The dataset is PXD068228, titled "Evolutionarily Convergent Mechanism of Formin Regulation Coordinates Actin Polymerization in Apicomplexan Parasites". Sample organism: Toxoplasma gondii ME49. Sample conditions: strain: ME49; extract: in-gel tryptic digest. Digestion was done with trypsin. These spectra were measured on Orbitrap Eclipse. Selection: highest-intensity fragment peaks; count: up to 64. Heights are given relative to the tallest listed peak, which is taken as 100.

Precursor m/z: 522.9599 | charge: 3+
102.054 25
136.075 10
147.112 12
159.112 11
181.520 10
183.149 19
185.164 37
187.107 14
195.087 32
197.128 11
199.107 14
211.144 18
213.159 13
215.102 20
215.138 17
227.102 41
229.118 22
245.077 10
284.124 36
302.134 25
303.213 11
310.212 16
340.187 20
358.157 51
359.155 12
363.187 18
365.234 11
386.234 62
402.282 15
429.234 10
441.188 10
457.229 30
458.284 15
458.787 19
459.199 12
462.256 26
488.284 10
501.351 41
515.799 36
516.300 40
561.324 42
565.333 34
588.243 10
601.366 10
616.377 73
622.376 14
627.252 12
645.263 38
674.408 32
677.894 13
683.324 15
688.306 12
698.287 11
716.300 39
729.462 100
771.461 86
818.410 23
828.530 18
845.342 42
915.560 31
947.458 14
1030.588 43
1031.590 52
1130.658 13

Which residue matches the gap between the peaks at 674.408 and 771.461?
The spacing of 97.053 matches proline (P), whose residue mass is 97.053.

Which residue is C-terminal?
K, lysine.

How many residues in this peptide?
Number of residues: 14.

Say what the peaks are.
147.112: y1; 363.187: y3; 462.256: y4; 561.324: y5; 674.408: y6; 771.461: y7; 386.234: y7^2; 229.118: b2; 358.157: b3; 457.229: b4; 683.324: b6; 429.234: a4; 310.212: internal PLV; 340.187: internal PEL; 102.054: imm(E)

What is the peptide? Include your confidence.
- IDEVPELPLVVSEK - near certain

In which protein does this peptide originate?
Ribosomal protein RPL4 (RPL4, S8ESF3), residues 176 to 189.

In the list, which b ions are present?
b2, b3, b4 and b6.